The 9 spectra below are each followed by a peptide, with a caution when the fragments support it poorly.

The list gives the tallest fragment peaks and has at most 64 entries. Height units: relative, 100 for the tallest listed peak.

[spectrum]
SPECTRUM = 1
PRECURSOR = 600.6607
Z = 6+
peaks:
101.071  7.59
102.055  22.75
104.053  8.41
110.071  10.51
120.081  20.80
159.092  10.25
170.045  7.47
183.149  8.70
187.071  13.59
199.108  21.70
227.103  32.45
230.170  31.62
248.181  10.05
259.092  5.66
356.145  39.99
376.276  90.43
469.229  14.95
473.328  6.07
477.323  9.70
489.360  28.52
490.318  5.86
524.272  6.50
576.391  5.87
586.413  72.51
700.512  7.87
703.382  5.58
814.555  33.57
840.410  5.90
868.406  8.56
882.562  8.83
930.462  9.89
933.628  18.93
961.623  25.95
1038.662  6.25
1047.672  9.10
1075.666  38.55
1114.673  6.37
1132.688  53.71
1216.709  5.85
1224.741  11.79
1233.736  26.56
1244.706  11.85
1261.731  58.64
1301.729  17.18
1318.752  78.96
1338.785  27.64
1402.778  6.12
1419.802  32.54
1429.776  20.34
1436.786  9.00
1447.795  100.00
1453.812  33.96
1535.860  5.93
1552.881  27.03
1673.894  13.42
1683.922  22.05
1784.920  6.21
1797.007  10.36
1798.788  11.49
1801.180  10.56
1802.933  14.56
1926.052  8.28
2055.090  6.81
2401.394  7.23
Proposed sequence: (tmt)-K(tmt)LNFNGEGEPEELMVDNWRPAQPLK(tmt)
Conf.: 99%
Modifications: a TMT 6/10/11-plex tag on the N-terminus, a TMT 6/10/11-plex tag on K1 and a TMT 6/10/11-plex tag on K25; Monoisotopic mass: 3597.9222 Da; Matched intensity: 89%; Stretches of unproven order: K1-L2, P20-Q22
Fragment annotation:
101.071	Q immonium
102.055	E immonium
104.053	M immonium
120.081	F immonium
159.092	W immonium
187.071	internal GE
199.108	internal EP-CO
227.103	internal EP
230.170	whole tag
259.092	internal EE
356.145	internal EPE
376.276	y1
469.229	internal PEEL
489.360	y2
586.413	y3
700.512	b2
814.555	b3
882.562	y6
933.628	a4
961.623	b4
1038.662	y7
1047.672	a5
1075.666	b5
1114.673	b6-H2O
1132.688	b6
1224.741	y8
1233.736	a7
1244.706	b7-NH3
1261.731	b7
1301.729	b8-NH3
1318.752	b8
1338.785	y9
1419.802	a9
1429.776	b9-H2O
1436.786	y10-NH3
1447.795	b9
1453.812	y10
1535.860	y11-NH3
1552.881	y11
1673.894	b11
1683.922	y12
1784.920	b12-H2O
1797.007	y13
1802.933	b12
1926.052	y14
2055.090	y15

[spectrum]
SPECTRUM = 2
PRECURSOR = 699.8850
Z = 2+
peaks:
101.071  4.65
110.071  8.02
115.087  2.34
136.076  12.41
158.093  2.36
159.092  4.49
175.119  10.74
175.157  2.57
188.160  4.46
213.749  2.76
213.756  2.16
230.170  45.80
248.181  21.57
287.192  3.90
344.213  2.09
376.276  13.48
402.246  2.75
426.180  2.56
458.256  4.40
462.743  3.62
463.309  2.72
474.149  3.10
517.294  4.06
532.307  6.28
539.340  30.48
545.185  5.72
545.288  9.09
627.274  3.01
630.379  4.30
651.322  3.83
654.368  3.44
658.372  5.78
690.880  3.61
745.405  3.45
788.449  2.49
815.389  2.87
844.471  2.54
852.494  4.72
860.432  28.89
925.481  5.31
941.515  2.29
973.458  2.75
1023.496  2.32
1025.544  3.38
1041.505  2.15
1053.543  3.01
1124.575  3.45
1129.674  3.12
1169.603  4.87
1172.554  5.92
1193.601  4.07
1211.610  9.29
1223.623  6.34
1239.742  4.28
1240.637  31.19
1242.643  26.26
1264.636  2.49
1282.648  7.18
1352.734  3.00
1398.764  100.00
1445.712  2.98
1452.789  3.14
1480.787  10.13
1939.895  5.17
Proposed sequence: (tmt)-GGNSLSDYK(tmt)
Conf.: 99%
Modifications: a TMT 6/10/11-plex tag on the N-terminus and a TMT 6/10/11-plex tag on K9; Monoisotopic mass: 1397.7556 Da; Matched intensity: 52%; Stretches of unproven order: none
Fragment annotation:
136.076	Y immonium
230.170	whole tag
287.192	b1
344.213	b2
376.276	y1
458.256	b3
462.743	y6-NH3^2
517.294	a4
539.340	y2
545.288	b4
630.379	a5
654.368	y3
658.372	b5
690.880	parent-H2O^2
745.405	b6
860.432	b7
941.515	y6
1023.496	b8
1398.764	parent

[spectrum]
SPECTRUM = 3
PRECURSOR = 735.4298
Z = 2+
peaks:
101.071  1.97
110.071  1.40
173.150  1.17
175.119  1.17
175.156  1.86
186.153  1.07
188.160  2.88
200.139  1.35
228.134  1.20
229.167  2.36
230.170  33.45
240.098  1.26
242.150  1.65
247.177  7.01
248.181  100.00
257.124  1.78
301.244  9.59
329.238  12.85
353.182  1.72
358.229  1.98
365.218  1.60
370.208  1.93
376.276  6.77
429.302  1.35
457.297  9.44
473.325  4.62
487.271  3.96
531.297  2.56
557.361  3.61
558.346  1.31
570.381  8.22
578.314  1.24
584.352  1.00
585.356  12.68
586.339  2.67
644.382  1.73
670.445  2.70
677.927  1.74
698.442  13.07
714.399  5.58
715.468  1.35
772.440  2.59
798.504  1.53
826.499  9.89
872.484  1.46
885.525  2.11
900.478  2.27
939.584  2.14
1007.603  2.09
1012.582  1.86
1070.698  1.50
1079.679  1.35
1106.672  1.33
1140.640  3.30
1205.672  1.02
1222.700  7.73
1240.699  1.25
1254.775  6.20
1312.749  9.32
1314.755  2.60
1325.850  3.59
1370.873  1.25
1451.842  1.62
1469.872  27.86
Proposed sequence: (tmt)-QEVQWPPK(tmt)
Conf.: 90%
Modifications: a TMT 6/10/11-plex tag on the N-terminus and a TMT 6/10/11-plex tag on K8; Monoisotopic mass: 1468.8444 Da; Matched intensity: 20%; Stretches of unproven order: none
Fragment annotation:
101.071	Q immonium
230.170	whole tag
358.229	b1
376.276	y1
473.325	y2
487.271	b2
558.346	a3
570.381	y3
586.339	b3
714.399	b4
872.484	a5
900.478	b5

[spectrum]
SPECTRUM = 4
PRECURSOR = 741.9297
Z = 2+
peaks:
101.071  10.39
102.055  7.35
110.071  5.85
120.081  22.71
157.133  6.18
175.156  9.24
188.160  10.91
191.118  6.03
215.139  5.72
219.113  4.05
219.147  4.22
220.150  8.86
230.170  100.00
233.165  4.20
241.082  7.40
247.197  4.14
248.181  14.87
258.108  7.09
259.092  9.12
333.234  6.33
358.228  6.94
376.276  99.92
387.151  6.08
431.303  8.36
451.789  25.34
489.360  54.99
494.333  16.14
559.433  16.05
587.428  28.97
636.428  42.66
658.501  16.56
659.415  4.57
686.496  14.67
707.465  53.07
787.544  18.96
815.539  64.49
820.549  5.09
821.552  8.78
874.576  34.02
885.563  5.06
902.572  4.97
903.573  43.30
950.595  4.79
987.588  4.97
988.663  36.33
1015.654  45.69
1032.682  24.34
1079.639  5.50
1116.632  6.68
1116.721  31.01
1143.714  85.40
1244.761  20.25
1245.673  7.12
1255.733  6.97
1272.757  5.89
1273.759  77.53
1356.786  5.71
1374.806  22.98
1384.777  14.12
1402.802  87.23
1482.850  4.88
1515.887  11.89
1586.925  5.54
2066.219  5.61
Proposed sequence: (tmt)-QMFLATWK(tmt)
Conf.: 90%
Modifications: a TMT 6/10/11-plex tag on the N-terminus and a TMT 6/10/11-plex tag on K8; Monoisotopic mass: 1481.8470 Da; Matched intensity: 18%; Stretches of unproven order: M2-W7
Fragment annotation:
101.071	Q immonium
120.081	F immonium
230.170	whole tag
358.228	b1
376.276	y1
1482.850	parent

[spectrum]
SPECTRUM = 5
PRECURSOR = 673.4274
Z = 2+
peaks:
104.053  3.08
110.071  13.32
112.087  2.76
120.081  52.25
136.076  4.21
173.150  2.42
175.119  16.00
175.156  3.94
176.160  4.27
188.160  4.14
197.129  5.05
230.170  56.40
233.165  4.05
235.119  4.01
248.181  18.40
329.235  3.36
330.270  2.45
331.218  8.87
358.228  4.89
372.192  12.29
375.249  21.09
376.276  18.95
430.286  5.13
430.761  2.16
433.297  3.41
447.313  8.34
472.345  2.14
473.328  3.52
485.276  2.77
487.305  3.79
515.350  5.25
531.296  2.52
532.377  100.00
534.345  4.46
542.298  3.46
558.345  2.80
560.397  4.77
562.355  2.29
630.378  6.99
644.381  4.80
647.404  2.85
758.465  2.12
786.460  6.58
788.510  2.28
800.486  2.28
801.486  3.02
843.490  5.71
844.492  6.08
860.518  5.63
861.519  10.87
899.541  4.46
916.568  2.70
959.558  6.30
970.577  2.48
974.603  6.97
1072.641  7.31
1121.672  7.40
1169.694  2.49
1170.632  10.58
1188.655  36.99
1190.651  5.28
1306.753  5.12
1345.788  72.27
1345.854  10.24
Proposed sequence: (tmt)-TVQDLLAK(tmt)
Conf.: 90%
Modifications: a TMT 6/10/11-plex tag on the N-terminus and a TMT 6/10/11-plex tag on K8; Monoisotopic mass: 1344.8382 Da; Matched intensity: 21%; Stretches of unproven order: D4-L5
Fragment annotation:
230.170	whole tag
331.218	b1
376.276	y1
430.286	b2
447.313	y2
558.345	b3
560.397	y3
758.465	a5
786.460	b5
788.510	y5
899.541	b6
916.568	y6
970.577	b7
1345.854	parent

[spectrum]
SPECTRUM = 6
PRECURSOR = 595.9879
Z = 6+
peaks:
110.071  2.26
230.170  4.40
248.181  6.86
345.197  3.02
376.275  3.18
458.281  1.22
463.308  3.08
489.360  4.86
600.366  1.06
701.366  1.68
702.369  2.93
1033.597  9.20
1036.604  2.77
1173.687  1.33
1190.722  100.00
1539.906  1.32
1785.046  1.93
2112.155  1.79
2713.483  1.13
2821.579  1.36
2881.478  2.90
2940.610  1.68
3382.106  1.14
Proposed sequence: (tmt)-QC(cam)QTLQVSVADAEQRGENALK(tmt)DAHSK(tmt)
Conf.: 60%
Fragment annotation:
110.071	H immonium
230.170	whole tag
376.275	y1
463.308	y2
600.366	y3
2112.155	y15

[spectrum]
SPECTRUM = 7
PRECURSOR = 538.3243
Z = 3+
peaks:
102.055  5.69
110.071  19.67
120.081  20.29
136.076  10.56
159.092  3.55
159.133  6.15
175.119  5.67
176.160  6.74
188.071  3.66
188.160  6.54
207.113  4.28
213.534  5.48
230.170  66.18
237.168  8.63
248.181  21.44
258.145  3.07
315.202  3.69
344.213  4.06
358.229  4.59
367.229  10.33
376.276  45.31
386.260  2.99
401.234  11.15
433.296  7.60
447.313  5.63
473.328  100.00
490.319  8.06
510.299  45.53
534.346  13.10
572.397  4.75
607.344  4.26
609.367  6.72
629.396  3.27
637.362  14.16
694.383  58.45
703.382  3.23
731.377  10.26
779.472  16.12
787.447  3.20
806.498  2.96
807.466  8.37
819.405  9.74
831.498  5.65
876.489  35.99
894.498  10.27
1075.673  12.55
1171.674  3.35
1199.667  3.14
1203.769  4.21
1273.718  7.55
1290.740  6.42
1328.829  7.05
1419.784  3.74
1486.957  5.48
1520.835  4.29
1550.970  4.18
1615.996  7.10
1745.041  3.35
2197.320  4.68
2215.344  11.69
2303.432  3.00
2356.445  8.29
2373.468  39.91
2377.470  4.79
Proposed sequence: (tmt)-NGHVGISFVPK(tmt)
Conf.: 99%
Modifications: a TMT 6/10/11-plex tag on the N-terminus and a TMT 6/10/11-plex tag on K11; Monoisotopic mass: 1611.9503 Da; Matched intensity: 62%; Stretches of unproven order: none
Fragment annotation:
110.071	H immonium
120.081	F immonium
230.170	whole tag
237.168	y2^2
258.145	internal GIS
344.213	b1
376.276	y1
401.234	b2
473.328	y2
510.299	a3
572.397	y3
609.367	a4
637.362	b4
694.383	b5
779.472	a6
806.498	y5
807.466	b6
876.489	b7-H2O
894.498	b7
1075.673	y8

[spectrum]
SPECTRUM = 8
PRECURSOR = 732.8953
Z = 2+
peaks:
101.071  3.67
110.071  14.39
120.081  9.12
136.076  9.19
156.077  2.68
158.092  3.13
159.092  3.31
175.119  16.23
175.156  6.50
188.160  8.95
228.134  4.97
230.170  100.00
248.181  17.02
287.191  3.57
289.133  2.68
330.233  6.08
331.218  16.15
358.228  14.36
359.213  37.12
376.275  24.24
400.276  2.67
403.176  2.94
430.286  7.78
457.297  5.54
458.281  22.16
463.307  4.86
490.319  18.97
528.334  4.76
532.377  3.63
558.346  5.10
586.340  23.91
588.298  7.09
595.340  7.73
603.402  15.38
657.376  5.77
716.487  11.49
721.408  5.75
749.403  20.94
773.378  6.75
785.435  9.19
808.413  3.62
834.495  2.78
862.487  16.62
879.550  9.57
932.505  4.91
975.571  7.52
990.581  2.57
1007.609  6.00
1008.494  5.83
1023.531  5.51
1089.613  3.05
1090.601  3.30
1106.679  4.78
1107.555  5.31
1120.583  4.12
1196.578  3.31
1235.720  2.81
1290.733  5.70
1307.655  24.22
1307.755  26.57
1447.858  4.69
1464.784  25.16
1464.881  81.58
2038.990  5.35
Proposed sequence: (tmt)-QVAEQFLNMR
Conf.: 90%
Modifications: a TMT 6/10/11-plex tag on the N-terminus; Monoisotopic mass: 1463.7758 Da; Matched intensity: 30%; Stretches of unproven order: L7-M9
Fragment annotation:
101.071	Q immonium
120.081	F immonium
158.092	y1-NH3
175.119	y1
230.170	whole tag
289.133	y2-NH3
330.233	a1
358.228	b1
403.176	y3-NH3
457.297	b2
528.334	b3
657.376	b4
785.435	b5
808.413	y6
932.505	b6
1008.494	y8
1107.555	y9
1464.784	parent

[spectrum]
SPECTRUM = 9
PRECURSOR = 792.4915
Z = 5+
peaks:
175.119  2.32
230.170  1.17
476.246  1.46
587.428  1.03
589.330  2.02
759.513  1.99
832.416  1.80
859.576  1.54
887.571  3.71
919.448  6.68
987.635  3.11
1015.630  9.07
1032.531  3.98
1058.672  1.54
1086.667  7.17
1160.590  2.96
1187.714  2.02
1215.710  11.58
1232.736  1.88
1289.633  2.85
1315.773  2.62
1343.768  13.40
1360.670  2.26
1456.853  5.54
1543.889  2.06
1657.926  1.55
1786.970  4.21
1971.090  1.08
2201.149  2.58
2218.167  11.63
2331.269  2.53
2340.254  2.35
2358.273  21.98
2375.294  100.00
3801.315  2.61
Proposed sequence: (tmt)-LK(tmt)PATDK(tmt)DGK(tmt)PLLPEPEEK(tmt)PK(tmt)PR
Conf.: 60%
Fragment annotation:
175.119	y1
230.170	whole tag

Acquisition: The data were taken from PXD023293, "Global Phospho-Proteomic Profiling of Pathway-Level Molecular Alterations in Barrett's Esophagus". Species sampled: Homo sapiens. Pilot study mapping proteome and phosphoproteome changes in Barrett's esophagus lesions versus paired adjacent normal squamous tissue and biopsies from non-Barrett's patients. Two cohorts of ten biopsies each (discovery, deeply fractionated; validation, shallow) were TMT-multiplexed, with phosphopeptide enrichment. Proteins were subjected to digestion with trypsin. Data were collected on Q Exactive HF-X. Charge deconvolution was applied to those fragments whose charge was readable.